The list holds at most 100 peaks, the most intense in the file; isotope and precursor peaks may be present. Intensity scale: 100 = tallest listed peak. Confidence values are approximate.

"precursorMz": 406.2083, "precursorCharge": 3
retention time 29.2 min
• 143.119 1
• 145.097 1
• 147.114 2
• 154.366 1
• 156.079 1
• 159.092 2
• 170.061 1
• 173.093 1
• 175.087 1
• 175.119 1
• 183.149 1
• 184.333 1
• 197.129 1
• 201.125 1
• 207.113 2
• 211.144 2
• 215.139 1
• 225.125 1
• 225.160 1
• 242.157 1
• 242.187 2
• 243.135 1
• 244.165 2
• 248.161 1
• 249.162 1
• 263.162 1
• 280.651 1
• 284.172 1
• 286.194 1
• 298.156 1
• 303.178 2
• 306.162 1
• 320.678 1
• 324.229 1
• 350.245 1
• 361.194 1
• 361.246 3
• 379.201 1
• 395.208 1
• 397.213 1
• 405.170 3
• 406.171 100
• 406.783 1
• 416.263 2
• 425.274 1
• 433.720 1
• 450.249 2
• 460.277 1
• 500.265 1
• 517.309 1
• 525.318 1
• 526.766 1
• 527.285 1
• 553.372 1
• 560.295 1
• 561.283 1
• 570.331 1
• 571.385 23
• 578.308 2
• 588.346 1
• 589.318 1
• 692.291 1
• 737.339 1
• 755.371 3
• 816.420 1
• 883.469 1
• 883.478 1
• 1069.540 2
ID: FWKDN(deam)LQHK (98%)
Modified residues: deamidation on N5
Elemental formula: C57H81N15O15
Theoretical neutral mass: 1215.6037 Da
Mass error: -0.5 ppm
Share of listed intensity explained: 7%
Neutral mass: 1215.603 Da
Order taken from the database: L6-Q7
Annotation: y1 = 147.114, Imm-W = 159.092, y4++ = 263.162, y2 = 284.172, a2 = 306.162, y5++ = 320.678, y3-NH3 = 395.208, y7-NH3++ = 433.720, y4 = 525.318, y8-NH3++ = 526.766, y6 = 755.371, y7 = 883.469, y8 = 1069.540

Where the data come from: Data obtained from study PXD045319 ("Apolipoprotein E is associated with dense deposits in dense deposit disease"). Taxonomy: Homo sapiens. Experimental condition: material: laser-microdissected glomeruli (FFPE kidney biopsy); clinical group: C3 glomerulonephritis. Digestion of the proteins employed trypsin.